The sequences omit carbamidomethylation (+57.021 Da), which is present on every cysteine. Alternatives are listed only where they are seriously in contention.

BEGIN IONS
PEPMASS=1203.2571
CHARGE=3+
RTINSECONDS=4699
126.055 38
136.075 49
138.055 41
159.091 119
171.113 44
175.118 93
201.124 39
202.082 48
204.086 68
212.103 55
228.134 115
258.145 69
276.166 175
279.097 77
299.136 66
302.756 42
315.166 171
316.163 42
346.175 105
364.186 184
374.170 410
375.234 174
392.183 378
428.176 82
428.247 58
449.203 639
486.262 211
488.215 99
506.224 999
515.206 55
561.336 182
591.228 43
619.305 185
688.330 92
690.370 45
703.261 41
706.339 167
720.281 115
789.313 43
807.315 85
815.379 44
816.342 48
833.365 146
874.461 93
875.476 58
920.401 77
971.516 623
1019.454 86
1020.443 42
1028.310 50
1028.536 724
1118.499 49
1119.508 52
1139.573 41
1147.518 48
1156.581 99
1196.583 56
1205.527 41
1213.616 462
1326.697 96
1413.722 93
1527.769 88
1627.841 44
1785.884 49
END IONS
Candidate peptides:
  [Formyl]-YSIGGLSPNSEYEIWVSAVNSIGQGPPSESVVTR (90%)
Chemical formula: C159H243N41O55 | Calculated mass: 3606.7478 Da | Intensity explained: 83% | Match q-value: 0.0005 | Precursor neutral mass: 3606.749 Da | Residues whose order the peaks leave open: Y1-S2, P8-V19, P27-S28, S30-V31
Explained peaks: 136.08: immonium Y | 159.09: immonium W | 171.11: internal IG | 175.12: y1 | 201.12: internal SI | 202.08: internal NS | 212.10: internal PN | 228.13: internal IGG | 258.15: internal SIG | 276.17: y2 | 279.10: b2 | 299.14: internal SPN | 315.17: internal NSI | 364.19: a3 | 374.17: b3-H2O | 375.23: y3 | 392.18: b3 | 428.18: internal PNSE | 449.20: b4 | 486.26: y9++ | 488.22: b5-H2O | 506.22: b5 | 561.34: y5 | 619.31: b6 | 688.33: b7-H2O | 690.37: y6 | 706.34: b7 | 720.28: internal PNSEYE | 874.46: y8 | 971.52: y9 | 1028.54: y10 | 1139.57: y11-NH3 | 1156.58: y11 | 1196.58: y12-NH3 | 1213.62: y12 | 1326.70: y13 | 1413.72: y14 | 1527.77: y15

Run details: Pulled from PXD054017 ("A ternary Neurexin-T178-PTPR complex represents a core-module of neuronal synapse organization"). Species in the dataset: Mus musculus and Rattus norvegicus. Proteolysis: trypsin.